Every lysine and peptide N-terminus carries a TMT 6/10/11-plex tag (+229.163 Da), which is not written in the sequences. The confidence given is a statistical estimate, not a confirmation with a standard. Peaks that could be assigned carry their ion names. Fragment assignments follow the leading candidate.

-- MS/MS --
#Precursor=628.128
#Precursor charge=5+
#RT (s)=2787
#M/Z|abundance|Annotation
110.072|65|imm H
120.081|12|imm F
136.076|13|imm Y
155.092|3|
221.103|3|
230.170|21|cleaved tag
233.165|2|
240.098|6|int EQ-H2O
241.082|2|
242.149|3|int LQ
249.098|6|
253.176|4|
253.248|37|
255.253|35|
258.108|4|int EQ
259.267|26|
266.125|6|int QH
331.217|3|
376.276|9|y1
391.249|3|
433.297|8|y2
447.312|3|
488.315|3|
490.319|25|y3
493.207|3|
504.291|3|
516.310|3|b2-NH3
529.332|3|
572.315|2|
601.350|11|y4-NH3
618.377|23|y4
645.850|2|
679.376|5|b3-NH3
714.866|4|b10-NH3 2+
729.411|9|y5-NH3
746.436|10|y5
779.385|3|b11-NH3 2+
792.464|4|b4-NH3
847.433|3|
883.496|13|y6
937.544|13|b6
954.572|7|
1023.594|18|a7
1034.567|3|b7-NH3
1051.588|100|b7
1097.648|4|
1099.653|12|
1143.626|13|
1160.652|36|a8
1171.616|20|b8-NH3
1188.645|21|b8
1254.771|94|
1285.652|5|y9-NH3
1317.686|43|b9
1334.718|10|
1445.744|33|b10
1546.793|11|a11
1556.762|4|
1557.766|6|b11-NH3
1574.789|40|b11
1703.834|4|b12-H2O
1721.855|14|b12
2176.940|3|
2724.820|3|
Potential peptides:
1. RFYLAGNHEQEFLQYQHQQGGK 0.99
Modified residues: only the fixed ones; Calculated mass: 3135.6044 Da; Matched intensity: 68%; Bonds covered: 13 of 21; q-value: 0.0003; Observed mass: 3135.604 Da

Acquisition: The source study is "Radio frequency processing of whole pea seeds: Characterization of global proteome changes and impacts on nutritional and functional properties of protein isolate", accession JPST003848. Taxon: Lathyrus oleraceus subsp. oleraceus. Experimental condition: material: seed protein isolate. The digestion used trypsin. Instrument: Q Exactive.